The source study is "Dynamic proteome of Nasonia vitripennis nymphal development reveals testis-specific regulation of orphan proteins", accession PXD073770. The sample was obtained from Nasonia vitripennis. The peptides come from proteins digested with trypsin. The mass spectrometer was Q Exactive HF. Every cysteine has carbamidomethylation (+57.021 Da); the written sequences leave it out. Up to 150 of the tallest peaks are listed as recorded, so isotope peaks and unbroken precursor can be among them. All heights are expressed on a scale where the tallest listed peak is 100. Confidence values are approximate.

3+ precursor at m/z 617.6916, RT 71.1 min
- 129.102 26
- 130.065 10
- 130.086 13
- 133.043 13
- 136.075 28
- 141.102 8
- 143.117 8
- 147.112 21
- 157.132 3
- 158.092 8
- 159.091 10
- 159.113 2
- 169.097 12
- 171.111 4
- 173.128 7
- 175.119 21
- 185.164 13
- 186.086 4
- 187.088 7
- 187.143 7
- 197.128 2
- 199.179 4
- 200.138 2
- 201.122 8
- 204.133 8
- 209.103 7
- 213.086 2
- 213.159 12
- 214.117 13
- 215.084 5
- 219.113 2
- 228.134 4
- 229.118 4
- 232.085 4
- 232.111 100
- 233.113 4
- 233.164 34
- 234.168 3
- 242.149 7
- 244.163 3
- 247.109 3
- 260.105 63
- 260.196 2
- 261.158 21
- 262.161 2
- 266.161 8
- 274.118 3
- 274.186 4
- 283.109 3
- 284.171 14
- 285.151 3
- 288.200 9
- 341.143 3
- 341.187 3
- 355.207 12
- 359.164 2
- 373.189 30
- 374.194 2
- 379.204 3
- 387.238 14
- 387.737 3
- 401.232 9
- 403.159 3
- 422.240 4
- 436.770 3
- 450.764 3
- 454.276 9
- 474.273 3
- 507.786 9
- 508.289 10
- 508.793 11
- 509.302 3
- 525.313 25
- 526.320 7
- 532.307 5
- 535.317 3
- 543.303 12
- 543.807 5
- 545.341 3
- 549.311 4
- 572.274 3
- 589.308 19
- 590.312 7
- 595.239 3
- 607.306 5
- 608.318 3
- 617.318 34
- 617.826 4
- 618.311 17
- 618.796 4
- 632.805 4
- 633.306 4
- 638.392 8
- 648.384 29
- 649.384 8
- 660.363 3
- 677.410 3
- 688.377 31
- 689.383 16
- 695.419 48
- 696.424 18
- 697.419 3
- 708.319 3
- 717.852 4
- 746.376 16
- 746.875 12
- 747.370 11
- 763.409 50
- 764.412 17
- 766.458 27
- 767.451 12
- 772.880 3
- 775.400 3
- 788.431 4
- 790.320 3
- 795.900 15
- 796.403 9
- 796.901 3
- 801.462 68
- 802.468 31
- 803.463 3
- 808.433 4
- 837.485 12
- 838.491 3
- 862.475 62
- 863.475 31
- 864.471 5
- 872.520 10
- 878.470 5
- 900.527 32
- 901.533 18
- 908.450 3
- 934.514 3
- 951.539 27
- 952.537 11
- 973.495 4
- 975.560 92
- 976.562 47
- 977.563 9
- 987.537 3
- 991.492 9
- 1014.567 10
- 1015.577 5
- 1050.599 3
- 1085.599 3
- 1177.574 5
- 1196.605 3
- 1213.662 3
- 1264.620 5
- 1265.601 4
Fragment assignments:
801.462: b(7)
695.419: y(7)
900.527: b(8)
802.468: b(7) iso1
688.377: b(6)
766.458: y(8)
951.539: y(10)
129.102: y(1)-H2O
525.313: y(5)
147.112: y(1)
589.308: b(5)
901.533: b(8) iso1
696.424: y(7) iso1
689.383: b(6) iso1
284.171: y(2)
130.086: y(1)-NH3
837.485: y(9)
355.207: y(3)
543.303: b(10) 2+
952.537: y(10) iso1
1014.567: b(9)
508.289: y(5)-NH3
507.786: b(9) 2+
454.276: y(4)
401.232: b(7) 2+
266.161: y(2)-H2O
638.392: y(6)
590.312: b(5) iso1
526.320: y(5) iso1
187.088: b(2)-H2O
242.149: int(AGI)
1015.577: b(9) iso1
543.807: b(10) 2+ iso1
572.274: b(5)-NH3
838.491: y(9) iso1
934.514: y(10)-NH3
379.204: int(AVAH)
1085.599: b(10)
1213.662: b(12)
1050.599: y(11)
474.273: b(4)
450.764: b(8) 2+
Proposed peptide: FGRLDVLVNAAGIAVAHK
Estimated probability: 0.99
Lower-ranked matches: n/a
Elemental formula: C84H139N25O22 | Calculated monoisotopic mass: 1850.0527 Da | Mass error: +0.2 ppm | Measured neutral mass: 1850.053 Da | Order taken from the database: F1-L4